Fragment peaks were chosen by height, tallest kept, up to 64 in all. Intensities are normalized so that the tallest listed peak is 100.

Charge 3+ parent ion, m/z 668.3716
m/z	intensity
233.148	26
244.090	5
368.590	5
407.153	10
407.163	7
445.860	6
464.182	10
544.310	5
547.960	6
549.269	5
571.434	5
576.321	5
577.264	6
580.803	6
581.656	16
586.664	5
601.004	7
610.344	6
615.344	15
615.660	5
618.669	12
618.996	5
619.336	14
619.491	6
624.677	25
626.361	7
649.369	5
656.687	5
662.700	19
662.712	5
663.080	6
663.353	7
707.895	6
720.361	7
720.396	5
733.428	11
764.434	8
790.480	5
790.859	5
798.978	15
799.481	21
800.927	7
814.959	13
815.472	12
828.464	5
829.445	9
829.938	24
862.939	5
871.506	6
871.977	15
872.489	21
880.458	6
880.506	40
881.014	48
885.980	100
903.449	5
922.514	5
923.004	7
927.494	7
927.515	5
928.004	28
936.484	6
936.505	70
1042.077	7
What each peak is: {"233.148": "y2", "244.090": "b2", "407.153": "b3", "464.182": "b4", "549.269": "a5", "577.264": "b5", "662.700": "precursor-NH3 3+", "798.978": "y14 2+", "799.481": "y14 2+ isotope", "800.927": "b13 2+", "829.445": "b14 2+", "871.506": "y15-H2O 2+", "880.506": "y15 2+", "881.014": "y15 2+ isotope", "885.980": "b15 2+", "927.494": "b16-H2O 2+", "928.004": "b16-NH3 2+", "936.505": "b16 2+"}
Best candidate: DQYGLKTAYKRIYGITI
Confidence: 99%
Also possible: nothing close
Share of listed intensity explained: 53%
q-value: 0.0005
Order not fixed by the main ion series: D1-Q2, K6-Y13

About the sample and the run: Sample organism: Mus musculus. Sample details: material: plasma; extract: endogenous peptide extract. Digestion protocol: none (no protease). The data come from timsTOF HT.